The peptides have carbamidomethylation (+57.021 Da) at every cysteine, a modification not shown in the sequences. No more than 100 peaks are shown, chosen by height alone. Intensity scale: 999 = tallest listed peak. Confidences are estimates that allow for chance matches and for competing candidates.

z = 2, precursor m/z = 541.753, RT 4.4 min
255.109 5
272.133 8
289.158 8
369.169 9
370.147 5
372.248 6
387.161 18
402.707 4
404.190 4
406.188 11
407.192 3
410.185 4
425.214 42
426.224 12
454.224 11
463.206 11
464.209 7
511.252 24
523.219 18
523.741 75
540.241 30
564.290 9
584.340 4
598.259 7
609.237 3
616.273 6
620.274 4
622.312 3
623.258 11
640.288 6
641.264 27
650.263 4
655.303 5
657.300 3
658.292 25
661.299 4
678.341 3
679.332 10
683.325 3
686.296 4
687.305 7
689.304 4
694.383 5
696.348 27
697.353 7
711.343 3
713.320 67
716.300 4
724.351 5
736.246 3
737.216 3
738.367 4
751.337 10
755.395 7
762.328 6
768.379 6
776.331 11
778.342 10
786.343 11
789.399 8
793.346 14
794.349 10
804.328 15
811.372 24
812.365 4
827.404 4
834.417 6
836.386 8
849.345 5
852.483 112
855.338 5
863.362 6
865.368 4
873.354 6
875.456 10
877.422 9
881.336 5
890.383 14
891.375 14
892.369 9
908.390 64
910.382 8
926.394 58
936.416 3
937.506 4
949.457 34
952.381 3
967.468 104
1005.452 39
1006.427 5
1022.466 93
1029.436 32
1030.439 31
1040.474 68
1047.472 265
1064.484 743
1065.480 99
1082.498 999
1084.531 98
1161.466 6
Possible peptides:
1. DRDRDYSR: 0.90
Modified residues: none
Elemental formula: C42H67N17O17
Monoisotopic mass: 1081.4901 Da
Precursor neutral mass: 1081.491 Da
Identified fragments: 1082.498 [precursor], 967.468 [y7], 908.390 [b7], 425.214 [y3], 949.457 [y7-H2O], 641.264 [b5-NH3], 696.348 [y5], 658.292 [b5], 811.372 [y6], 523.219 [y4-NH3], 387.161 [b3], 804.328 [b6-NH3], 793.346 [y6-H2O], 890.383 [b7-H2O], 891.375 [b7-NH3], 406.188 [y6++], 794.349 [y6-H2O iso1], 272.133 [b2], 697.353 [y5 iso1], 640.288 [b5-H2O], 255.109 [b2-NH3], 678.341 [y5-H2O]

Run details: Source organism: Mus musculus. The sample: extract: BONCAT-labelled protein enrichment (DBCO beads). Digestion: trypsin. The instrument was timsTOF Pro.